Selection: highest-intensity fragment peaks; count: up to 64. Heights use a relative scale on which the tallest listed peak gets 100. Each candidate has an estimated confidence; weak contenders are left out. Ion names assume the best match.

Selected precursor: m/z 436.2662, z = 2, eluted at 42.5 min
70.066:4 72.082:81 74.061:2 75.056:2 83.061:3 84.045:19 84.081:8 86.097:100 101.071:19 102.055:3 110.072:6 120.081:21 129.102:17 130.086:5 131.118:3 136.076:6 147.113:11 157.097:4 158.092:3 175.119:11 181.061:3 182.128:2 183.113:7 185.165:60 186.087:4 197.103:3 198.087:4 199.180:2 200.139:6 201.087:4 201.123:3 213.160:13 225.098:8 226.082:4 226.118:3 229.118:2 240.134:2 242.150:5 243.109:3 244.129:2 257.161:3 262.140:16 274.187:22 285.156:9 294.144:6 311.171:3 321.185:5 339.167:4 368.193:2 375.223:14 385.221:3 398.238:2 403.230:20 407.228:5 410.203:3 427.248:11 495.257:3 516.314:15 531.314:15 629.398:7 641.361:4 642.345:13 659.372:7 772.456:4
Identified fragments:
y1 147.113
y2 262.140
y3 375.223
y5 531.314
y6 659.372
y7 772.456
b2 213.160
b4 398.238
y1-H2O 129.102
y1-NH3 130.086
y2-H2O 244.129
y6-H2O 641.361
y6-NH3 642.345
y6-H2O(2+) 321.185
a2 185.165
GV internal 157.097
QG-CO internal 158.092
QG internal 186.087
LD-CO internal 201.123
LD internal 229.118
LQ internal 242.150
QGV internal 285.156
immonium V 72.082
immonium Q-NH3 84.045
immonium K-NH3 84.081
immonium L/I 86.097
immonium Q 101.071
Best candidate: VLQGVLDK - 99%
Modifications: none | Theoretical neutral mass: 870.5175 Da | Precursor error: +0.4 ppm | Explained intensity: 67% | Bonds covered: 7 of 7 | Source protein: Fibrinogen beta chain (fgb, A0A8C4DSN1) | Location: 200-207

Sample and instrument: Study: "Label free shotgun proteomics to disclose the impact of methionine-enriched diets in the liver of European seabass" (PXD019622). The sample analysed here came from Dicentrarchus labrax. The protease used was trypsin. Spectra were acquired on Q Exactive.